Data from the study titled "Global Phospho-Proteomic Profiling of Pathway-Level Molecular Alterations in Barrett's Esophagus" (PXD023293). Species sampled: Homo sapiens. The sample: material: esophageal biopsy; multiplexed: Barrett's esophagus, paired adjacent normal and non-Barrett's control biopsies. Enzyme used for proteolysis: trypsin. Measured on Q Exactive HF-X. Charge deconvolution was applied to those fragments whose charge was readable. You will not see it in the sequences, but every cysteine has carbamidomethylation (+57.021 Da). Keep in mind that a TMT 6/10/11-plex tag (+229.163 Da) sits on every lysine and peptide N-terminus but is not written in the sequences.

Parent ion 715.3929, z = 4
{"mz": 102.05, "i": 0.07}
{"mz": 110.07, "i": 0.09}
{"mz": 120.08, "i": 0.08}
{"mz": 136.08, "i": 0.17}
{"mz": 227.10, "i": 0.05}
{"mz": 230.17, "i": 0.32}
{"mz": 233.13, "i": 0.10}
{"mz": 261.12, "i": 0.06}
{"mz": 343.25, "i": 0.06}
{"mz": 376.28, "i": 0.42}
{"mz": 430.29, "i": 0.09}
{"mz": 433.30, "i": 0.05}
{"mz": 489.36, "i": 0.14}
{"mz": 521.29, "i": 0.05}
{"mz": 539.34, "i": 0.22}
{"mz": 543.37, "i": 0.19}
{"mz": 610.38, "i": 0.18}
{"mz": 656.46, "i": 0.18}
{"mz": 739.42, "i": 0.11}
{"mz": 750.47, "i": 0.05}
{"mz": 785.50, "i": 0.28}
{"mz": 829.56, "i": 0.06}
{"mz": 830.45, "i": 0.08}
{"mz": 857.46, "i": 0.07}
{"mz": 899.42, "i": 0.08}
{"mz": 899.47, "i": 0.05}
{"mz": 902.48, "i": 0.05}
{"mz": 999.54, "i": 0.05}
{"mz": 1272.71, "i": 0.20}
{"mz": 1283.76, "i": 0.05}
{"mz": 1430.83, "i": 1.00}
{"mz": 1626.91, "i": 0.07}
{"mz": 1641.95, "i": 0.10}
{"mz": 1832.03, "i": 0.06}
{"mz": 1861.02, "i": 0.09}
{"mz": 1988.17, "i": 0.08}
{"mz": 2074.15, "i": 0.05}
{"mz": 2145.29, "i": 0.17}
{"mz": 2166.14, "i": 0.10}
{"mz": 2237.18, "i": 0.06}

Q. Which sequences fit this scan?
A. ISILEPETGKDMSPYEAYK
Reliability: 99%

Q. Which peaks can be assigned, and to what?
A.
  376.28 y(1)
  539.34 y(2)
  610.38 y(3)
  739.42 y(4)
  902.48 y(5)
  999.54 y(6)
  343.25 b(1)
  430.29 b(2)
  543.37 b(3)
  656.46 b(4)
  785.50 b(5)
  1641.95 b(11)
  857.46 internal PETGKD
  102.05 imm E
  136.08 imm Y
  230.17 tag ion

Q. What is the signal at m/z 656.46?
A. The ion b(4) gives the peak at m/z 656.46; it corresponds to the first 4 residues (ISIL), charge 1+.